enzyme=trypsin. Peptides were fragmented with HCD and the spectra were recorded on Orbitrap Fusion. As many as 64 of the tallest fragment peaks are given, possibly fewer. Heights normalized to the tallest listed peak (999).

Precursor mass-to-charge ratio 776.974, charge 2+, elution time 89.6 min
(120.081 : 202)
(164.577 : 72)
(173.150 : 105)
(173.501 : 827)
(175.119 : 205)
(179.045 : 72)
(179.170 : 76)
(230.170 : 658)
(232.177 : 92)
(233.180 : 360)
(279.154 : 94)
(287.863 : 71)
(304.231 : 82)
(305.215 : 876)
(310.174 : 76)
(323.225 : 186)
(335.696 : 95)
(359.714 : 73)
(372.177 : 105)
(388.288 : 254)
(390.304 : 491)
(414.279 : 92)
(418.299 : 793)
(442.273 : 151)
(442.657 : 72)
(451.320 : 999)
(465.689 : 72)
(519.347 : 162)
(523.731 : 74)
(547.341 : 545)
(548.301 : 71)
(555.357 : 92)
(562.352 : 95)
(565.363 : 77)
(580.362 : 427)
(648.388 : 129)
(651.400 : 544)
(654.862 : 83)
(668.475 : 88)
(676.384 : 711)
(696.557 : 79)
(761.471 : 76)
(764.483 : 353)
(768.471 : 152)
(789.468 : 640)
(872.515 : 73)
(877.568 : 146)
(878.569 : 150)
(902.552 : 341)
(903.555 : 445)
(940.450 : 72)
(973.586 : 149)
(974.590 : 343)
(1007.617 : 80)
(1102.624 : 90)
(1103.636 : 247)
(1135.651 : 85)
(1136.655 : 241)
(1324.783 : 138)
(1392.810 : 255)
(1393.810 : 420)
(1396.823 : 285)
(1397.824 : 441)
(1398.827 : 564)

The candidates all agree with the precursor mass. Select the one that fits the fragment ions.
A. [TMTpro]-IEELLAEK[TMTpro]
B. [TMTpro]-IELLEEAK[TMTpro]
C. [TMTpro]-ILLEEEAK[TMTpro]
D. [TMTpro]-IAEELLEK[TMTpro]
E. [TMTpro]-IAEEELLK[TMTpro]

Choice A, [TMTpro]-IEELLAEK[TMTpro]. Tally of matched b and y ions: 13 for A, 7 for B, 6 for C, 6 for D and 4 for E.

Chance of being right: 99%
Annotated peaks:
305.215 → whole tag
372.177 → int(EEL)
390.304 → a1
418.299 → b1
451.320 → y1
519.347 → a2
547.341 → b2
562.352 → y2-H2O
580.362 → y2
648.388 → a3
651.400 → y3
676.384 → b3
761.471 → a4
764.483 → y4
789.468 → b4
877.568 → y5
878.569 → y5 13C
902.552 → b5
973.586 → b6
1102.624 → b7
1135.651 → y7